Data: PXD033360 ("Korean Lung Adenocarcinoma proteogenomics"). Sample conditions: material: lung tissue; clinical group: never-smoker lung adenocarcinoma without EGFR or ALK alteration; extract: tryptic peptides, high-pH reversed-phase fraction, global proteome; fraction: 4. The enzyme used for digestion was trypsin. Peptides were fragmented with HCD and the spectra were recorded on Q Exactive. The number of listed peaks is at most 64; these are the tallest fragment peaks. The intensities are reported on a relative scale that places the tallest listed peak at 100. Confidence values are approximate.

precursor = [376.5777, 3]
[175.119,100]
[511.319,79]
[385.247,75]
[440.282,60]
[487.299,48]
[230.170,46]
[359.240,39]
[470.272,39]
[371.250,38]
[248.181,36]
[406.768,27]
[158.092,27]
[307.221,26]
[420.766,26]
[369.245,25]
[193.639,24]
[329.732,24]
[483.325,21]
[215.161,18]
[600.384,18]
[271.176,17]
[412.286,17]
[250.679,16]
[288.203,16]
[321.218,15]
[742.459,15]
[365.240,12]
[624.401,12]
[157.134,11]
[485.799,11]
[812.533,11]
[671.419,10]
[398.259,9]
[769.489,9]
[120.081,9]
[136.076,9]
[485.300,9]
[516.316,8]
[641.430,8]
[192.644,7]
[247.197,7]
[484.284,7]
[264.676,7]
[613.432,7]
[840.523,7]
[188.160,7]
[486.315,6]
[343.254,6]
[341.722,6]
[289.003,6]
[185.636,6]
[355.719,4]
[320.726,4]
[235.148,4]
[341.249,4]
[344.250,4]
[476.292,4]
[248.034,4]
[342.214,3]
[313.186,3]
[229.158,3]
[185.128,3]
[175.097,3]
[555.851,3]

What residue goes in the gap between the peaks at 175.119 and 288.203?
Measured gap 113.084 versus residue mass 113.084: a match to leucine or isoleucine (L/I).

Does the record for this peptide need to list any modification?
Yes, record a TMT 6/10/11-plex tag on the N-terminus.

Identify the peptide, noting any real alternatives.
[TMT6plex]-RAALQALR - 99%

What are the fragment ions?
175.119 = y1; 288.203 = y2; 359.240 = y3; 487.299 = y4; 600.384 = y5; 671.419 = y6; 742.459 = y7; 193.639 = b1(2+); 229.158 = b2(2+); 264.676 = b3(2+); 641.430 = b4; 321.218 = b4(2+); 769.489 = b5; 385.247 = b5(2+); 840.523 = b6; 420.766 = b6(2+); 158.092 = y1-NH3; 271.176 = y2-NH3; 342.214 = y3-NH3; 470.272 = y4-NH3; 440.282 = b2-NH3; 511.319 = b3-NH3; 624.401 = b4-NH3; 613.432 = a4; 812.533 = a6; 157.134 = internal-AL-CO; 185.128 = internal-AL; 313.186 = internal-ALQ; 230.170 = cleaved tag